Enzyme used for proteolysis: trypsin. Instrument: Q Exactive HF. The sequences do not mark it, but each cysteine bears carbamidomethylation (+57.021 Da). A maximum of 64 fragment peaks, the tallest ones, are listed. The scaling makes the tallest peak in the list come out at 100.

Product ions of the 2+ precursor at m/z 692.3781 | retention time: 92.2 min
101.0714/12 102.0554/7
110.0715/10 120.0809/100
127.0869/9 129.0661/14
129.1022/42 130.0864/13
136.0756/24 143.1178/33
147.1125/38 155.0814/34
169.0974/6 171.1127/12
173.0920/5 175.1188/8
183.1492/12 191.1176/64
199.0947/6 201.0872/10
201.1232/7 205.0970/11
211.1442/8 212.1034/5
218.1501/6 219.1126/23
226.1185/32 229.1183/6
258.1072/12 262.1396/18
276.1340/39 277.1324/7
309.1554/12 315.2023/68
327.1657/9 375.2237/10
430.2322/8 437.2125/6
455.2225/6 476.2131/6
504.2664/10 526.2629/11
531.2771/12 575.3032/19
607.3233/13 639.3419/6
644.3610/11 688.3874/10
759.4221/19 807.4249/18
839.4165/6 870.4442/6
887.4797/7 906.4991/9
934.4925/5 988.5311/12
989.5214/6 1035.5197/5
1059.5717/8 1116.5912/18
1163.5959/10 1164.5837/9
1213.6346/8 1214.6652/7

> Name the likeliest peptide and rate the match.
AVPGATQAIAELDK
How sure: high, 99%
Runners-up: none

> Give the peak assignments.
  147.1125 y1
  262.1396 y2
  375.2237 y3
  504.2664 y4
  575.3032 y5
  688.3874 y6
  759.4221 y7
  887.4797 y8
  988.5311 y9
  1059.5717 y10
  1116.5912 y11
  1213.6346 y12
  607.3233 y12++
  171.1127 b2
  129.1022 y1-H2O
  130.0864 y1-NH3
  143.1178 a2
  226.1185 int PGA
  327.1657 int PGAT
  455.2225 int PGATQ
  526.2629 int PGATQA
  101.0714 immonium Q
  102.0554 immonium E
Likely interfering peptide: AFGAEVYLTDPAK, charge 2, m/z 691.35; its peaks: y2 218.1501, b2 219.1126, b3 276.1340, y3 315.2023, y4 430.2322, b5 476.2131, y5 531.2771, y6 644.3610, y7 807.4249, y8 906.4991, y11 1163.5959